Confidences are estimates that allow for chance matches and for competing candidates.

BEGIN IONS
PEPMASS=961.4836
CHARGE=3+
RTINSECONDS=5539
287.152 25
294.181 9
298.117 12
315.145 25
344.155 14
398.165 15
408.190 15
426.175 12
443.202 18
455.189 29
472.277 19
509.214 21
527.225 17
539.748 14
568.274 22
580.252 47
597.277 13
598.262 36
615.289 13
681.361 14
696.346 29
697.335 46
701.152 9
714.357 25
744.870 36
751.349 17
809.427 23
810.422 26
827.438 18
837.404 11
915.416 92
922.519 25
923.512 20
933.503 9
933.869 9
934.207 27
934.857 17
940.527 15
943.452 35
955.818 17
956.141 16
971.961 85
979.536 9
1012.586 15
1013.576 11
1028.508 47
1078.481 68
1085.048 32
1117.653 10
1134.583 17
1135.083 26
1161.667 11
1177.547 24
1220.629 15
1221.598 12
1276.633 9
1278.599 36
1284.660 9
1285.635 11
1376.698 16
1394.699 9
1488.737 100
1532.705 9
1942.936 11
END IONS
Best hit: QWQTAVIIGPDGQPLTVYPC(+57.02)HIC(+57.02)TK
Confidence: confident, 99%
Mods: carbamidomethylation on C20 and carbamidomethylation on C23
Elemental formula: C129H200N34O37S2
Intensity explained: 76%
Cleavages seen: 15 of 24
Order not fixed by the main ion series: Q1-W2, T4-A5, P10-D11, G12-Q13, P19-I22, C23-K25
Ions assigned: 1488.737: y12, 915.416: y7, 971.961: y17++, 1078.481: y8, 1028.508: y18++, 697.335: b6-NH3, 598.262: b5-NH3, 1278.599: y10, 744.870: y12++, 943.452: y16++, 1085.048: y19++, 696.346: y11++, 1135.083: y20++ isotope, 810.422: b7-NH3, 714.357: b6, 315.145: b2, 287.152: a2, 922.519: b8-H2O, 1177.547: y9, 809.427: b7-H2O, 923.512: b8-NH3, 827.438: b7, 443.202: b3, 955.818: p-NH3+++, 1134.583: y20++, 527.225: b4-NH3, 1376.698: b13-H2O, 408.190: y3, 398.165: PDGQ internal, 940.527: b8, 1220.629: y22++, 539.748: y8++, 615.289: b5, 597.277: b5-H2O, 298.117: b2-NH3, 426.175: b3-NH3, 1942.936: y17, 837.404: y14++, 1394.699: b13, 1284.660: y23++, 979.536: b9-H2O

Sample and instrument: This one is from Homo sapiens. Experimental condition: strain: U2OS; treatment: hydroxyurea; time: 2 h; extract: His10-SUMO-2 conjugate purification (denaturing). Digestion protease: trypsin. The spectra were recorded with HCD fragmentation.